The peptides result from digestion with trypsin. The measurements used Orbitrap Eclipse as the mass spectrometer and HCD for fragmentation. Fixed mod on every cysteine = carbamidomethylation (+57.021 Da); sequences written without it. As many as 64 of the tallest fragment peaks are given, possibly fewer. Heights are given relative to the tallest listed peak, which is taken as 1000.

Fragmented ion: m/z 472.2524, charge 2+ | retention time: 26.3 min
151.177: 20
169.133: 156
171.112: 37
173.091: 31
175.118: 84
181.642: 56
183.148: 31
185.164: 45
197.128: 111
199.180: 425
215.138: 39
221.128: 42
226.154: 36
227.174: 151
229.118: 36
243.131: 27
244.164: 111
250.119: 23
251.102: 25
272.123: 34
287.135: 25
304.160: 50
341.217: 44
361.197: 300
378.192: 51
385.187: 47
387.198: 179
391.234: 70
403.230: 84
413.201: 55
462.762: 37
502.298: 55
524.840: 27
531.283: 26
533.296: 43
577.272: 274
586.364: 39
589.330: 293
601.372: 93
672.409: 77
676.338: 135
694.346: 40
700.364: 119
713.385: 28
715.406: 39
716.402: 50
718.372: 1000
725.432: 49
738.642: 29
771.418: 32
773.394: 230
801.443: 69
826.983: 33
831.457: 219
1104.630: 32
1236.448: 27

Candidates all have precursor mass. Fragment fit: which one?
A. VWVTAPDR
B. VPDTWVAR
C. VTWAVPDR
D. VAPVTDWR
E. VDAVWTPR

D

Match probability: 0.98
Annotated peaks:
- 171.112: b2
- 175.118: y1
- 361.197: y2
- 378.192: y6-H2O 2+
- 387.198: y6 2+
- 413.201: internal PVTD
- 577.272: y4
- 676.338: y5
- 773.394: y6